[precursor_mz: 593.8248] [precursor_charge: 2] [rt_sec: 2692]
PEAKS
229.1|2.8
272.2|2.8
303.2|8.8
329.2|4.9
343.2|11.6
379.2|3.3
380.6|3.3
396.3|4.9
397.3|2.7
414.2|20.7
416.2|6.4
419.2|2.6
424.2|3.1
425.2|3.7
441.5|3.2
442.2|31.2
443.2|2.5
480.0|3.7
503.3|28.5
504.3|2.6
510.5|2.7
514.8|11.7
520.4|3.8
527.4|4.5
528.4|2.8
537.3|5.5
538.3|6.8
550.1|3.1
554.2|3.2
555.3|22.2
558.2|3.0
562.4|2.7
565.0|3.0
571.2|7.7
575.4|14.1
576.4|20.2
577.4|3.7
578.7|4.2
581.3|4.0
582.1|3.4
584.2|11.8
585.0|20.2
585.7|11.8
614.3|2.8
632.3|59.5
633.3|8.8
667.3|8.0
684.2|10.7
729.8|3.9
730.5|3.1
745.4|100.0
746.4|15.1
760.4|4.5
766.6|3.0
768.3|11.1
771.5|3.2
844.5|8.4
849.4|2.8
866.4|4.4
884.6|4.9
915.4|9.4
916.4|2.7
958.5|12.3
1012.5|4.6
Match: IDNVIESIQR
Reliability: firm
Could also be: none in contention
Molecular formula: C50H87N15O18; Theoretical neutral mass: 1185.6354 Da; Precursor mass error: -0.3 ppm; Intensity explained: 68%; Bond coverage: 8 of 9; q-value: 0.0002; Residues the ladder does not order: I1-D2
Interpreted peaks:
ion	m/z
y6+	745.4
y5+	632.3
b4+	442.2
y4+	503.3
b5+	555.3
a4+	414.2
parent-H2O++	585.0
y6+ isotope	746.4
y8+	958.5
b3+	343.2
b6+	684.2
y2+	303.2
y5+ isotope	633.3
y7+	844.5
b6-NH3+	667.3
b5-NH3+	538.3
y3+	416.2
b8+	884.6
b9+	1012.5
a5+	527.4
b8-H2O+	866.4
b4-NH3+	425.2
b7+	771.5
b4-H2O+	424.2
b2+	229.1
y5-H2O+	614.3
y4+ isotope	504.3
b4+ isotope	443.2

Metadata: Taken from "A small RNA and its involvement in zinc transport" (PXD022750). This one is from Haloferax volcanii. Recorded for this sample: strain: H66; genotype: wild type; material: cells; extract: cytosolic fraction; medium: Hv-Ca medium with uracil; time: exponential phase (OD650 0.6-0.74). The proteins had been digested by trypsin. Instrument = LTQ Orbitrap Velos; fragmentation = CID. Fragment m/z values are accurate only to about 0.5.